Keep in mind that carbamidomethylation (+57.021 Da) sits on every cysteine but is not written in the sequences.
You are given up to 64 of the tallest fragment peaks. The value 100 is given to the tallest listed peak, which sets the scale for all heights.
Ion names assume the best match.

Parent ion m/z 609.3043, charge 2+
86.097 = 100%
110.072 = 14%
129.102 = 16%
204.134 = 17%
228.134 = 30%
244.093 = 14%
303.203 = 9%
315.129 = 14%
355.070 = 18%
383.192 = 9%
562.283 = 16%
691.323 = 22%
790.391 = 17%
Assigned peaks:
204.134 → y2
303.203 → y3
562.283 → y6
691.323 → y7
790.391 → y8
228.134 → b2
129.102 → y1-H2O
244.093 → int(NE)
315.129 → int(NEA)
86.097 → imm L/I
Potential peptides:
#1 INEAVESGDVGK: 99%
Modifications: none | Chemical formula: C50H84N14O21 | Cleavages seen: 6 of 11 | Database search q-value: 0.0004 | Protein's organism: Homo sapiens | Precursor neutral mass: 1216.594 Da | Specificity: one end was not made by the enzyme

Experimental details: Sampled organism(s): Homo sapiens. Neutrophils in RPMI with 2% AB serum stimulated 4 h; NETs released by micrococcal nuclease, captured on Strataclean beads, on-bead trypsin digestion; nanoLC C18 1 h gradient, Q Exactive HF positive DDA top-10 HCD, label-free quantification. Conditions of this sample: material: neutrophil extracellular trap proteins (nuclease-released); treatment: A23187 (calcium ionophore); dose: 3.8 µM; time: 4 h stimulation; medium: RPMI 1640 with 2% human AB serum. enzyme=trypsin.